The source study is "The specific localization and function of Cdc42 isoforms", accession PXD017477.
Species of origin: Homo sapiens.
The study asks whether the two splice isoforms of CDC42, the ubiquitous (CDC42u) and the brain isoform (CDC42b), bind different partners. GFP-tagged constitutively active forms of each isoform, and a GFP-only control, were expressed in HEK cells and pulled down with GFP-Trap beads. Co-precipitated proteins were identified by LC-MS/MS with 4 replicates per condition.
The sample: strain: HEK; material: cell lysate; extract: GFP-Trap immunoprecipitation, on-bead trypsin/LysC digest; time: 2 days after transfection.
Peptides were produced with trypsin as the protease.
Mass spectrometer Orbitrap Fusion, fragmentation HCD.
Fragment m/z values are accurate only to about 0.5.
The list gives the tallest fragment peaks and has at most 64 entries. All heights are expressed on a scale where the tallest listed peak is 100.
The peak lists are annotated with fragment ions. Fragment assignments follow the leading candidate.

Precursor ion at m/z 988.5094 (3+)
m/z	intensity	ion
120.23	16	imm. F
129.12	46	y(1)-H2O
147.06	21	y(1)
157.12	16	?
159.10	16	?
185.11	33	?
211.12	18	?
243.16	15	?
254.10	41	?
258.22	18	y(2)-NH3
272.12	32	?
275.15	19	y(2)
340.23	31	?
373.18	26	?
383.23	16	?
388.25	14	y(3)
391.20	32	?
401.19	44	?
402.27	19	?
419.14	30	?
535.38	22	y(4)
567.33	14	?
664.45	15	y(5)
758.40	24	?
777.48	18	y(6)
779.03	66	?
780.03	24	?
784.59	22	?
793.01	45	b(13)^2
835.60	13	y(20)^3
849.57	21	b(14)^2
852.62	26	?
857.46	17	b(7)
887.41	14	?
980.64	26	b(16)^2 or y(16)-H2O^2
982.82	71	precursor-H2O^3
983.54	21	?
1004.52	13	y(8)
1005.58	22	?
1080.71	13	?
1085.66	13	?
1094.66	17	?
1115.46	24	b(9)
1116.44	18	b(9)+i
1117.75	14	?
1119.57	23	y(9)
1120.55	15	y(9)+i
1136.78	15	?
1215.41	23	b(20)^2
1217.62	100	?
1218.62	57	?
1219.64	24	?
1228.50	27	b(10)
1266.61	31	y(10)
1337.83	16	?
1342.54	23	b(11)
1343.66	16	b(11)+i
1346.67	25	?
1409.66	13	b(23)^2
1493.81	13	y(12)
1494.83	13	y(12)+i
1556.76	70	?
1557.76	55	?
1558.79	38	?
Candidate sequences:
- SENERLQEELNKNLFDNLIEFLQK: 99%
Modifications: none
Chemical formula: C130H207N35O44
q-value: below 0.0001
Source protein: Origin recognition complex subunit 3 (ORC3, Q9UBD5)
Location: 56-79
Organism: Homo sapiens
Order taken from the database: S1-E4, R5-Q7, N17-L18